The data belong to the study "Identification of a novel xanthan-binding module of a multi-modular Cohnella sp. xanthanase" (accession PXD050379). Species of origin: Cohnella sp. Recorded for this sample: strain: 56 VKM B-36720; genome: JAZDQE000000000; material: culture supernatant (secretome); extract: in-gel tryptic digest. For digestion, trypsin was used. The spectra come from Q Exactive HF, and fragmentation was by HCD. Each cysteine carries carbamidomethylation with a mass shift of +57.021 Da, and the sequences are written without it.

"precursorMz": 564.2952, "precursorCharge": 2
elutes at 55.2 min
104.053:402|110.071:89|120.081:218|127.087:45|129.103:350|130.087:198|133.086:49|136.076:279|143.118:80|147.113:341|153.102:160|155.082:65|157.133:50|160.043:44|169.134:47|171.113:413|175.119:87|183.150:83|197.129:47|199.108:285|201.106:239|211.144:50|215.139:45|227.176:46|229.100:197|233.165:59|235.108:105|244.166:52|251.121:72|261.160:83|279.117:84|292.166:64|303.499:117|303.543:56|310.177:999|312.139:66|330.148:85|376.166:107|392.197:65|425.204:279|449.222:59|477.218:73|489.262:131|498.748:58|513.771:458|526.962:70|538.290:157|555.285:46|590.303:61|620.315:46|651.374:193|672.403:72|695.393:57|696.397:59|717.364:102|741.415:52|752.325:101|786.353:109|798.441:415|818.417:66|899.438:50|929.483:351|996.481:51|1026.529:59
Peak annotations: y1 +K 147.11, y2 +Y 310.18, y3 +D 425.20, y4 +L 538.29, y5 +L 651.37, y6 +F 798.44, y7 +M 929.48, y8 +P 1026.53, y8++ 513.77, b2 +TP 199.11, b3 +M 330.15, b4 +F 477.22, b5 +L 590.30, b7 +LD 818.42, y1-H2O 129.10, y1-NH3 130.09, y2-H2O 292.17, b3-H2O 312.14, a2 171.11, a4 449.22, precursor-H2O++ 555.29, PM-CO internal 201.11, LL internal 227.18, PM internal 229.10, FL-CO internal 233.17, MF-CO internal 251.12, FL internal 261.16, MF internal 279.12, PMFLLD internal 717.36, M immonium 104.05, F immonium 120.08, Y immonium 136.08
Hits:
* TPMFLLDYK (prob. 99%)
Precursor error: +2.3 ppm; Matched intensity: 75%; Bond coverage: 8 of 8; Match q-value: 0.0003; Precursor neutral mass: 1126.576 Da